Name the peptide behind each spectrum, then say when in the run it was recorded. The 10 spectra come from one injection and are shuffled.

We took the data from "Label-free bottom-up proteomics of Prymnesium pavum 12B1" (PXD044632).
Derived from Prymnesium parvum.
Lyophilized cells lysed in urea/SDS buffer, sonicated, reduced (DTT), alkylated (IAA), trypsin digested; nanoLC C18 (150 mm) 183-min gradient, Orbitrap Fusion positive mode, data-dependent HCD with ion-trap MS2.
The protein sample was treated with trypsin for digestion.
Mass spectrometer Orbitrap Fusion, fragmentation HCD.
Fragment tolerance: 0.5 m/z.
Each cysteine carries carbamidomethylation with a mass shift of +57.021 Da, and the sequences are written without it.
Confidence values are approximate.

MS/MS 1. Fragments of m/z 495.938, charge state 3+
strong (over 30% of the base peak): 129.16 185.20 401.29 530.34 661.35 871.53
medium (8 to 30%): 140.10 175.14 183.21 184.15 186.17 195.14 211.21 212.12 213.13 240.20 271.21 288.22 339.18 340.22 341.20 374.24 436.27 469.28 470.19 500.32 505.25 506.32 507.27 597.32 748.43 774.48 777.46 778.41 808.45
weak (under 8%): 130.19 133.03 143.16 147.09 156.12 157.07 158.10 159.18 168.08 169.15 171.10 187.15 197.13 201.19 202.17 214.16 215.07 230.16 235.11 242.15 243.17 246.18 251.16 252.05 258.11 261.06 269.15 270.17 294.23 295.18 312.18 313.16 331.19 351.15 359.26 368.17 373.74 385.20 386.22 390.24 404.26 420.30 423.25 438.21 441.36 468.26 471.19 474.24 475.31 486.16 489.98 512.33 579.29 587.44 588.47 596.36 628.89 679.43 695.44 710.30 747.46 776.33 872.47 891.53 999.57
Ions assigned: y1+ at 175.14, a2+ at 202.17, b2-H2O+ at 212.12, b2+ at 230.16, b3-H2O+ at 269.15, y2-NH3+ at 271.21, y2+ at 288.22, b4-H2O+ at 340.22, b4-NH3+ at 341.20, y3+ at 401.29, y7++ at 436.27, b5-H2O+ at 469.28, y8++ at 500.32, y4-H2O+ at 512.33, y4+ at 530.34, b6-H2O+ at 597.32, y11++ at 628.89, y5+ at 661.35, y12++ at 679.43, y6+ at 774.48, b8-NH3+ at 808.45, y7+ at 871.53, y7+ isotope at 872.47, y8+ at 999.57
Putative IDs:
1. QTGAEKPLMEILR (0.99)
Elution time: 76.9 minutes

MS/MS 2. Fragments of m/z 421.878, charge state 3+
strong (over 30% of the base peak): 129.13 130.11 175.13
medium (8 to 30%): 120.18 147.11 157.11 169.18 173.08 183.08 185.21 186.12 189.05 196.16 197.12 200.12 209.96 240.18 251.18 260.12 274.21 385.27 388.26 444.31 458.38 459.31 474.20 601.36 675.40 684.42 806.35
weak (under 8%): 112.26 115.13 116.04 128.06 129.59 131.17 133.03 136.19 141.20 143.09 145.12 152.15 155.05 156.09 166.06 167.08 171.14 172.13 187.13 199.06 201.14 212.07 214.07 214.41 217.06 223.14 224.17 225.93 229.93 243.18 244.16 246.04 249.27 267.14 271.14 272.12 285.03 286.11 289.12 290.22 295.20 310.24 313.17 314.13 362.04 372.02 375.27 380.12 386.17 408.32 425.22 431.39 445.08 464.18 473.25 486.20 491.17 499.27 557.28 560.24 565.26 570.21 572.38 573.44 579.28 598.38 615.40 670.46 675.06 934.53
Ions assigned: y1-H2O+ at 129.13, y1+ at 147.11, a2+ at 173.08, b2-H2O+ at 183.08, y2+ at 260.12, y4+ at 431.39, b4+ at 458.38, y5+ at 560.24, y6+ at 675.40, y7+ at 806.35, y8+ at 934.53
Putative IDs:
1. LSEKMDEGNLK (0.99)
Elution time: 33.1 minutes

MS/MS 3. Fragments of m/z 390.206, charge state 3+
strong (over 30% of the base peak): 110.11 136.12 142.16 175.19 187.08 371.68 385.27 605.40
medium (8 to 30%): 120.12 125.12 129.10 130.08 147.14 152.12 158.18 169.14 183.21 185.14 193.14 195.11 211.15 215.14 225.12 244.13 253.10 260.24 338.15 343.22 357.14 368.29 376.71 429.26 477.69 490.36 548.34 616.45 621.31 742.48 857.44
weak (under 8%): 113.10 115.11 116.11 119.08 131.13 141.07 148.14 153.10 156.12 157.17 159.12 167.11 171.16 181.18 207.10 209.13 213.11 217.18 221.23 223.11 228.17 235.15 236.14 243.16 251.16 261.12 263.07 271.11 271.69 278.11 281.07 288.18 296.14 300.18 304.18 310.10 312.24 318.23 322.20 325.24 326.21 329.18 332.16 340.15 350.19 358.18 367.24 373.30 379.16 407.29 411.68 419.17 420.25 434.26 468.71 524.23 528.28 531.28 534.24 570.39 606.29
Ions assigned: imm(H) at 110.11, imm(Y) at 136.12, y1+ at 175.19, a2+ at 187.08, y3++ at 193.14, b2+ at 215.14, y2+ at 288.18, b3+ at 312.24, y3-H2O+ at 367.24, y3-NH3+ at 368.29, y6++ at 371.68, y3+ at 385.27, y7++ at 429.26, y8++ at 477.69, y9++ at 528.28, y4+ at 548.34, y5+ at 605.40, y5+ isotope at 606.29, b6+ at 621.31, y6+ at 742.48, y7+ at 857.44
Putative IDs:
1. LTPDHGYPLR (0.99)
Elution time: 39.6 minutes

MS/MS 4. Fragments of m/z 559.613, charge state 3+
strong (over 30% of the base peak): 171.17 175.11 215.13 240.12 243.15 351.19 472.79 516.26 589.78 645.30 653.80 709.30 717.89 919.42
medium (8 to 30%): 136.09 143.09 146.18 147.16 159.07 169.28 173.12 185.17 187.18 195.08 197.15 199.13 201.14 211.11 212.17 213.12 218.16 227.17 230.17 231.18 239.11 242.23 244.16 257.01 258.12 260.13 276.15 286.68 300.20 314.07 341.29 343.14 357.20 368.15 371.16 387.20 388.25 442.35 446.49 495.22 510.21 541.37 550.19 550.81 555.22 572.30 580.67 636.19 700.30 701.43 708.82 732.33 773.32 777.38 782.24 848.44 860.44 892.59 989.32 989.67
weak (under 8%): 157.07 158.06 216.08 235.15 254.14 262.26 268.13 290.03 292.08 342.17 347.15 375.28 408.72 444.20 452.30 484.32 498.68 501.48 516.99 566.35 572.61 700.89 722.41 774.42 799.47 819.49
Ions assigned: y1-H2O+ at 157.07, y1+ at 175.11, a2+ at 215.13, b2+ at 243.15, a3+ at 343.14, y6++ at 351.19, b3+ at 371.16, y7++ at 408.72, y9++ at 472.79, y4-NH3+ at 484.32, y4+ at 501.48, y10++ at 516.26, y5+ at 572.30, y11++ at 589.78, y12++ at 653.80, y6+ at 701.43, y13++ at 717.89
Putative IDs:
1. LEQQFSGADEAGLRR (0.99)
Elution time: 51.7 minutes

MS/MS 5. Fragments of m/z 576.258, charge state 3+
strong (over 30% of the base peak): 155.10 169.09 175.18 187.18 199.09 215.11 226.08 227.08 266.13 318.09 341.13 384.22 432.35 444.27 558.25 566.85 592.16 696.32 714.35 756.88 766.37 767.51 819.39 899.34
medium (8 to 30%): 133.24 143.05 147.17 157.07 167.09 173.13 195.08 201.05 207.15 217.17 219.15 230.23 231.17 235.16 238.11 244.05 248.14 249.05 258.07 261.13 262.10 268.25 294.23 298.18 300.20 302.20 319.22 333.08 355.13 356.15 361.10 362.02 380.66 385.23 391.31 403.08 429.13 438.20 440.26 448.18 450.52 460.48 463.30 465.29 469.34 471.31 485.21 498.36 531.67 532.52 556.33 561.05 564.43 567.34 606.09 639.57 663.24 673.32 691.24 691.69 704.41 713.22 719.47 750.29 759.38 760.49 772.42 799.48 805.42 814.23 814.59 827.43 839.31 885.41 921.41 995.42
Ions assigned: y1+ at 175.18, a2+ at 187.18, b2+ at 215.11, b3+ at 302.20, y3+ at 463.30, y8++ at 531.67, y4+ at 592.16, y5-H2O+ at 673.32, y5+ at 691.24, y11++ or b12++ at 713.22, y12++ at 756.88, y13++ at 814.59, y6+ at 819.39
Putative IDs:
1. VDSFTDDQKVECQR (0.99)
Elution time: 40.2 minutes

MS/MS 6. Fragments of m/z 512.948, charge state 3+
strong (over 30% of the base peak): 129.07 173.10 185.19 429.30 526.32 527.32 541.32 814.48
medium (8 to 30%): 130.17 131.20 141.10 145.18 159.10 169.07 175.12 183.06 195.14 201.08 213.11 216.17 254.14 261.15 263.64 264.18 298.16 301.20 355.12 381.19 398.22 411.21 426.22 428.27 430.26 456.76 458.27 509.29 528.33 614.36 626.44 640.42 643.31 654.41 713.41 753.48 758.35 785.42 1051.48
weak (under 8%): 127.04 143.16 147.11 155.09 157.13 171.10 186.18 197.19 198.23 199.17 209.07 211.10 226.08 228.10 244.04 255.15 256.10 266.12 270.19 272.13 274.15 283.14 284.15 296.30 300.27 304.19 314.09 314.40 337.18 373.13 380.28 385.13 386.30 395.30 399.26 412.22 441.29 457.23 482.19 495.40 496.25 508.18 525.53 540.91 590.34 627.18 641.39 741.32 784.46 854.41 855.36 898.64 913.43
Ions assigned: y1-H2O+ at 129.07, a2+ or y2++ at 131.20, b2-H2O+ at 141.10, y1+ at 147.11, b2+ at 159.10, b3-H2O+ at 254.14, y2+ at 261.15, y5++ at 263.64, b3+ at 272.13, y4-H2O+ at 411.21, y4+ at 429.30, y5-NH3+ at 509.29, y5+ at 526.32, y6+ at 640.42, y7+ at 753.48, b8+ at 784.46
Putative IDs:
1. ASLSKPAELNPPANK (0.99)
Elution time: 41.7 minutes

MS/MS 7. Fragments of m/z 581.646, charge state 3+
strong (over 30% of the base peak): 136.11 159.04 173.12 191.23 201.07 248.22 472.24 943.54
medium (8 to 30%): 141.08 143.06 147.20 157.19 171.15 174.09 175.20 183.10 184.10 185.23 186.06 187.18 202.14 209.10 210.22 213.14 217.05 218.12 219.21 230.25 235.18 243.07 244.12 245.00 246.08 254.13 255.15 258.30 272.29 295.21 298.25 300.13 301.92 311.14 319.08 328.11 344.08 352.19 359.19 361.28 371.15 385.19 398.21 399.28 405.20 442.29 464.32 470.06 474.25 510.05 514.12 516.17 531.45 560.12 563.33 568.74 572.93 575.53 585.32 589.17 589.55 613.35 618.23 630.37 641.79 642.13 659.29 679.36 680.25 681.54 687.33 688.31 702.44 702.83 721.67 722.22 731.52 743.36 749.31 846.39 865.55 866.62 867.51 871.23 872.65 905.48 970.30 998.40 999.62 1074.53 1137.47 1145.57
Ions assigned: imm(Y) at 136.11, y1+ at 147.20, a2+ at 173.12, b2+ at 201.07, y2+ at 248.22, y3+ at 361.28, y12++ at 642.13, y6+ at 702.44, y8+ at 872.65
Putative IDs:
1. SLYPHASDVALDLLTK (0.99)
Elution time: 97.5 minutes

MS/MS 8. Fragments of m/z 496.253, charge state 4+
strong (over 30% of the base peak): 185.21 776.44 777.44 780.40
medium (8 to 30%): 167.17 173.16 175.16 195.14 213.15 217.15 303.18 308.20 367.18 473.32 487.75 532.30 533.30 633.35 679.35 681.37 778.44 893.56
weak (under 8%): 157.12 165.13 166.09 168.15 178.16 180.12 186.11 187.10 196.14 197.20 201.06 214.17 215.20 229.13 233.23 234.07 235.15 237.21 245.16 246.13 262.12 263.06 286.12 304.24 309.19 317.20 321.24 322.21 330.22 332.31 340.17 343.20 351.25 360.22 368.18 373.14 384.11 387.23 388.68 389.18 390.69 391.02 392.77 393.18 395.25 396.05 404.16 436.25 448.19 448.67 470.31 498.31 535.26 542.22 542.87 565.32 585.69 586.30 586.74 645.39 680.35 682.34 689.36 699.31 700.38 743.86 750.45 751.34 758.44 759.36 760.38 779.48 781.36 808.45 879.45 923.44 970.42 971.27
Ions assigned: y1+ at 175.16, y2+ at 246.13, b2+ at 262.12, y3+ at 303.18, b3-H2O+ at 343.20, y4+ at 404.16, y6+ at 532.30, y6+ isotope at 533.30, y13-H2O++ at 633.35, y7+ at 679.35, y7+ isotope at 680.35, b7-H2O+ at 681.37, b7+ at 699.31, y8-H2O+ at 758.44, y8+ at 776.44, y10+ at 970.42
Putative IDs:
1. FNVHGGSLSIGHPFGATGAR (0.99)
Elution time: 71.3 minutes

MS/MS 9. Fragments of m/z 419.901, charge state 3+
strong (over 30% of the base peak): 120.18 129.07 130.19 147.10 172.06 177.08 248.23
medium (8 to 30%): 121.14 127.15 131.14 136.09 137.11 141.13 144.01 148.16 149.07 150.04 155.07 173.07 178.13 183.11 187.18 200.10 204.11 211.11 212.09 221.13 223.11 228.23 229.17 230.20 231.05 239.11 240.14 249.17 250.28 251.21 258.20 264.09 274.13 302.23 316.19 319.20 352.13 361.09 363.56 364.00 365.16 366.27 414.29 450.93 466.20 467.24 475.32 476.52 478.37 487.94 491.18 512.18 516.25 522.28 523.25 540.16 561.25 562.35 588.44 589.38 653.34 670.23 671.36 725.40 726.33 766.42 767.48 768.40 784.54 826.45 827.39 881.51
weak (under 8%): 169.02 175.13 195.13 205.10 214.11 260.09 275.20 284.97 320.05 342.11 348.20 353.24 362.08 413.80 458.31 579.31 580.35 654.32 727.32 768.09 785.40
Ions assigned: imm(F) at 120.18, y1-H2O+ at 129.07, y1+ at 147.10, b2-NH3+ at 211.11, b2+ at 228.23, y2-H2O+ at 230.20, y2+ at 248.23, y6++ at 363.56, y7++ at 413.80, y4-NH3+ at 458.31, y4+ at 475.32, y4+ isotope at 476.52, y5+ at 588.44, y6+ at 725.40, y7+ at 826.45
Putative IDs:
1. INGFTHLNLTK (0.99)
Elution time: 62.4 minutes

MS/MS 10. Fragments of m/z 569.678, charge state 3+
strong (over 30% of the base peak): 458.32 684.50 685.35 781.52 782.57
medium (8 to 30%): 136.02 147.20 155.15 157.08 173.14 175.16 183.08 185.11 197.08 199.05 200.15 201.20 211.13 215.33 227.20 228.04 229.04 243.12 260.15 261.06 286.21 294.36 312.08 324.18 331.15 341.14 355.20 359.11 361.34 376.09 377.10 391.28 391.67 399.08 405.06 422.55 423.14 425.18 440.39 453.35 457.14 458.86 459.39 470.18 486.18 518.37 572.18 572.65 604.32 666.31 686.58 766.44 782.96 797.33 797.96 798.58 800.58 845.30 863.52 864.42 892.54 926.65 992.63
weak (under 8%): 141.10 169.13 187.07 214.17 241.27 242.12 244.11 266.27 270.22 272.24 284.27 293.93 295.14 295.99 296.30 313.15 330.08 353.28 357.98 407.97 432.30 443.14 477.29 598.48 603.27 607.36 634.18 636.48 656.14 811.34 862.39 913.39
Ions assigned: y1+ at 147.20, a2+ at 214.17, y2+ at 260.15, b5++ or y5++ at 286.21, b3-H2O+ at 353.28, y3+ at 361.34, y7++ at 391.28, y4+ at 458.32, y6+ at 684.50, y7+ at 781.52, b8+ at 926.65
Putative IDs:
1. LKEAEILEPLIPTIK (0.99)
Elution time: 99.4 minutes